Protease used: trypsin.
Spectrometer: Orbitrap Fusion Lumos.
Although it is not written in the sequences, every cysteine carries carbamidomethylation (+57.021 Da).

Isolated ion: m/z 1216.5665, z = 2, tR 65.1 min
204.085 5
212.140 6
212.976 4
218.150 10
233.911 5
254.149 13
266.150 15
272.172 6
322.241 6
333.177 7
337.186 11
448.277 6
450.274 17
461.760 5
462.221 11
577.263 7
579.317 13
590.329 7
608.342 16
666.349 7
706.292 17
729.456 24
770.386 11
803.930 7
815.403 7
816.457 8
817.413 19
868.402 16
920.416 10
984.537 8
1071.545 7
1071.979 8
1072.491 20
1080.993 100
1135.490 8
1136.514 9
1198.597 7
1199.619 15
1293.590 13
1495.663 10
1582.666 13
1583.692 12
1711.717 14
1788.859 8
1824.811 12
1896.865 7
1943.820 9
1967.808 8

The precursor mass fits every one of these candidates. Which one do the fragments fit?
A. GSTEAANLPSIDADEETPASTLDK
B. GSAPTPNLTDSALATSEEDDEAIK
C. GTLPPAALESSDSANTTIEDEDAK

It is C, GTLPPAALESSDSANTTIEDEDAK. Counting the matched b and y ions gives 0 for A, 1 for B and 12 for C.

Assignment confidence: confident, 99%
Labelled peaks: 218.150 y2, 333.177 y3, 462.221 y4, 706.292 y6, 920.416 y8, 1293.590 y12, 1495.663 y14, 1582.666 y15, 1711.717 y16, 1824.811 y17, 1080.993 y21(2+), 608.342 b7, 1071.979 y21-H2O(2+), 1072.491 y21-NH3(2+), 254.149 b3-H2O, 590.329 b7-H2O, 266.150 internal PPA, 337.186 internal PPAA, 450.274 internal PPAAL, 579.317 internal PPAALE